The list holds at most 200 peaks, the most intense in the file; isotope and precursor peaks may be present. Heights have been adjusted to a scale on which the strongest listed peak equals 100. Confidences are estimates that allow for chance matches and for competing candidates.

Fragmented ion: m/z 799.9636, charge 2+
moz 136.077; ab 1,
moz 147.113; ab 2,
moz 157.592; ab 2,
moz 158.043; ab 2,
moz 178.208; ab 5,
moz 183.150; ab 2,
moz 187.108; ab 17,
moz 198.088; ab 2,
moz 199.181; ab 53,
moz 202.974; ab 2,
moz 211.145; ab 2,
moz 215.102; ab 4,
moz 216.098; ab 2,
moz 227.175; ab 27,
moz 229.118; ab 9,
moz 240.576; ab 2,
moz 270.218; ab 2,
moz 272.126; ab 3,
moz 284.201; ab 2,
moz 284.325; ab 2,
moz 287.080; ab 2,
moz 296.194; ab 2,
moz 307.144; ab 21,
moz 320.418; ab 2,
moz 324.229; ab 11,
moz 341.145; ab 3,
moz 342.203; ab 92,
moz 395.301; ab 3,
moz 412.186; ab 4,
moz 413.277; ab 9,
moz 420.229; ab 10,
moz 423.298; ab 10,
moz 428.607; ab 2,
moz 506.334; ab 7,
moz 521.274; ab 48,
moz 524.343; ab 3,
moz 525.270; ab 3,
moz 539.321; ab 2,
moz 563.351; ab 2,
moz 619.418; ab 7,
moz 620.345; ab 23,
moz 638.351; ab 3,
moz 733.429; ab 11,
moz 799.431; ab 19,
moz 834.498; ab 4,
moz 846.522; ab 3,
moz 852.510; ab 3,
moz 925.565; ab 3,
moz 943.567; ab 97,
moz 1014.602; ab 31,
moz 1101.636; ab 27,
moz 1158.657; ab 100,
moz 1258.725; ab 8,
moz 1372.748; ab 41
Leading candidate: LLDVGSAPLLVTLC(cam)K (0.99)
Modifications: carbamidomethylation on C14
Precursor error: +0.8 ppm
Share of listed intensity explained: 86%
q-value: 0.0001
Observed mass: 1597.913 Da
Fragment matches: 147.113 [y1]; 183.150 [PL-CO internal]; 187.108 [DV-CO internal]; 198.088 [GSA-H2O internal]; 199.181 [a2]; 211.145 [PL internal]; 215.102 [DV internal]; 216.098 [GSA internal]; 227.175 [b2]; 229.118 [LD internal]; 272.126 [DVG internal]; 307.144 [y2]; 324.229 [PLL internal]; 342.203 [b3]; 420.229 [y3]; 423.298 [PLLV internal]; 521.274 [y4]; 524.343 [PLLVT internal]; 620.345 [y5]; 638.351 [b7-H2O]; 733.429 [y6]; 846.522 [y7]; 925.565 [y8-H2O]; 943.567 [y8]; 1014.602 [y9]; 1101.636 [y10]; 1158.657 [y11]; 1372.748 [y13]

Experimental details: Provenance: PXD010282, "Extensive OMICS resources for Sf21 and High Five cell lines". Species listed for the study: Spodoptera frugiperda and Trichoplusia ni. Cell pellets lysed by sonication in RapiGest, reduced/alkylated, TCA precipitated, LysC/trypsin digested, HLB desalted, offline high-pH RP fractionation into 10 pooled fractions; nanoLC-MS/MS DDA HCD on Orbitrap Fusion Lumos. The digest was prepared with trypsin. Peaks come from MaxQuant's processed lists, in which most multiply charged fragments are given as 1+.